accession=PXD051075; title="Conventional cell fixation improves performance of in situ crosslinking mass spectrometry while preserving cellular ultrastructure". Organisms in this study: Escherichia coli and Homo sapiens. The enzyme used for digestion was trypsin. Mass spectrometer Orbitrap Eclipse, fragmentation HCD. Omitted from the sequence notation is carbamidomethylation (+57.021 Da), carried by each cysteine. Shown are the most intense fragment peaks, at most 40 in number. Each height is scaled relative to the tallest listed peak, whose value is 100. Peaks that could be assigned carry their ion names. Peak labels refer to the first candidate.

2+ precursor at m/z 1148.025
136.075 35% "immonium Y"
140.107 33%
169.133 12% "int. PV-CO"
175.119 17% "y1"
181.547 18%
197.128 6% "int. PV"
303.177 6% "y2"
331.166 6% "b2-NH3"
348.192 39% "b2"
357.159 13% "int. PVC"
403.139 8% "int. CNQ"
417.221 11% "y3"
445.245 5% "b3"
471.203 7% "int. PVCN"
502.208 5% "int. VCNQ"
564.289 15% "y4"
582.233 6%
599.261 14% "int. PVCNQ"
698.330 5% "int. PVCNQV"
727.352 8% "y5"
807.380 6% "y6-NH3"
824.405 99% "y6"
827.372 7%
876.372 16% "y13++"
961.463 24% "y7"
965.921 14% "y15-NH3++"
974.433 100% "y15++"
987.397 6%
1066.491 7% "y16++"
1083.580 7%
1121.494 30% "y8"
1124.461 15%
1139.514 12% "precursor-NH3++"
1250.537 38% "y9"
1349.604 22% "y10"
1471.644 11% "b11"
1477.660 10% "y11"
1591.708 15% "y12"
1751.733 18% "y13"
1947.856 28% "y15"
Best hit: YK(+56.03)PVCNQVECHPYFNQR, fairly high
PTMs: propionylation on K2 | Elemental formula: C101H147N29O29S2 | Cleavages seen: 16 of 16 | Precursor neutral mass: 2294.035 Da